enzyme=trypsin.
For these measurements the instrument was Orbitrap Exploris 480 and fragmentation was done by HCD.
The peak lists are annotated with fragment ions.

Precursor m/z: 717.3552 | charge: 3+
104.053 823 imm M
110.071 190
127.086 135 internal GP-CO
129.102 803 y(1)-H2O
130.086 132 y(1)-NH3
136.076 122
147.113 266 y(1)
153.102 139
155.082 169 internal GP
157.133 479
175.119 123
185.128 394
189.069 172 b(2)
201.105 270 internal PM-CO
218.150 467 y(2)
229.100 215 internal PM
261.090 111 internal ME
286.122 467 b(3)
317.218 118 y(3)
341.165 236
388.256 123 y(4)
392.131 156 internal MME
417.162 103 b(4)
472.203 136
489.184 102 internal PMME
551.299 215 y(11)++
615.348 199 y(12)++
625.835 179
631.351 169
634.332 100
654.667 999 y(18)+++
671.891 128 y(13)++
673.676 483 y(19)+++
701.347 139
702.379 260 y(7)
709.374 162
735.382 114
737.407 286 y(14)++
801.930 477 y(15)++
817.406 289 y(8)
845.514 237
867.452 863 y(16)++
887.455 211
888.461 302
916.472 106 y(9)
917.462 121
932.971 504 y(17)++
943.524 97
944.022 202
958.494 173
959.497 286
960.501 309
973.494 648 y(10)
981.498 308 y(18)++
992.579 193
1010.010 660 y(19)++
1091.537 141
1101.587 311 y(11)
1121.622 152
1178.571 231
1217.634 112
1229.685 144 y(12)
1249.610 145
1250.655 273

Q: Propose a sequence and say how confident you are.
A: MGPMMEMIKKGVDANEAVAK - 0.99
Probably mixed in: AIEEFSAIIKDAK, charge 2, m/z 717.90; its peaks: b(2) 185.128, y(8) 845.514, y(9) 992.579, y(10) 1121.622, b(11) 1217.634, y(11) 1250.655